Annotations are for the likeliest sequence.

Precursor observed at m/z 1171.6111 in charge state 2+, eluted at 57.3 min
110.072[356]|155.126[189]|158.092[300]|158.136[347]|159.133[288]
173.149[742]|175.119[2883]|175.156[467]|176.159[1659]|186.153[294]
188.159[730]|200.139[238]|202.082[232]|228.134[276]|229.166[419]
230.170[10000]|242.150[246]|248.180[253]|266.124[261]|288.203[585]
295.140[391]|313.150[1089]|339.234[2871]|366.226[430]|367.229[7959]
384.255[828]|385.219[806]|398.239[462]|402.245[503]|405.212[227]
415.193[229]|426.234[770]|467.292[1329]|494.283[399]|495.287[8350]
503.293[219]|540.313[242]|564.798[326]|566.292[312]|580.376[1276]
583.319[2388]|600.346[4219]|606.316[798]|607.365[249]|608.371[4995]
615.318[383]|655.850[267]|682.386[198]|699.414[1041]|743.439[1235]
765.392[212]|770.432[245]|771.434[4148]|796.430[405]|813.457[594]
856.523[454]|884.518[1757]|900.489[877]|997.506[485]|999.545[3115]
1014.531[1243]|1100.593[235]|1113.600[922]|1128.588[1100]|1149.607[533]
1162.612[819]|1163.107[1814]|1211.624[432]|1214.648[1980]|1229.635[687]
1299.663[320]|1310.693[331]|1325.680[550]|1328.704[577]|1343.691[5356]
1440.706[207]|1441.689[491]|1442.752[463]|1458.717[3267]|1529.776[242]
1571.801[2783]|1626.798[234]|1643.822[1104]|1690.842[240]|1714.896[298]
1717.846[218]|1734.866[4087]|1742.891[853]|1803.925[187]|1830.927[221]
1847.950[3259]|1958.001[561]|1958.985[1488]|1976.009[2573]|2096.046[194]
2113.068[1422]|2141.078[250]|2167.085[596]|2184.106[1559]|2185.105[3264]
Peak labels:
175.119 y1
288.203 y2
402.245 y3
503.293 y4
600.346 y5
699.414 y6
813.457 y7
900.489 y8
1014.531 y9
1113.600 y10
1214.648 y11
1343.691 y12
1458.717 y13
1571.801 y14
1734.866 y15
1847.950 y16
1976.009 y17
367.229 b1
495.287 b2
608.371 b3
771.434 b4
884.518 b5
999.545 b6
1128.588 b7
1229.635 b8
1328.704 b9
1442.752 b10
1529.776 b11
765.392 b11++
1643.822 b12
1742.891 b13
158.092 y1-NH3
385.219 y3-NH3
583.319 y5-NH3
682.386 y6-NH3
796.430 y7-NH3
997.506 y9-NH3
1325.680 y12-H2O
1440.706 y13-H2O
1441.689 y13-NH3
1717.846 y15-NH3
1830.927 y16-NH3
1958.001 y17-H2O
1958.985 y17-NH3
1211.624 b8-H2O
1310.693 b9-H2O
655.850 b9-H2O++
1626.798 b12-NH3
339.234 a1
467.292 a2
580.376 a3
743.439 a4
856.523 a5
1100.593 a7
1714.896 a13
1162.612 precursor-H2O++
1163.107 precursor-NH3++
200.139 internal-NI-CO
202.082 internal-NS
228.134 internal-NI
242.150 internal-QL
295.140 internal-PTN-H2O
313.150 internal-PTN
405.212 internal-QLY
415.193 internal-VNSN
426.234 internal-PTNI
110.072 imm. H
230.170 cleaved tag
Ranked matches: {"[+229.1629]-HQLYIDETVNSNVPTNIR": 0.99}
Error: -6.5 ppm
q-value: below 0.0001
From protein: Fibrinogen beta chain (FGB, F6PH38)
Protein positions: 183-200
Protein's organism: Equus caballus
Neutral mass: 2341.208 Da

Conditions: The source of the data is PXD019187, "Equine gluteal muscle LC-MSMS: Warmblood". Sample origin: Equus caballus. The sample: strain: Warmblood; material: gluteus medius muscle; mixed groups: myofibrillar myopathy and control horses in one TMT10 set; extract: RIPA buffer protein extract, tryptic peptides. Cleaved with trypsin. Measurements were performed with Q Exactive HF as the instrument.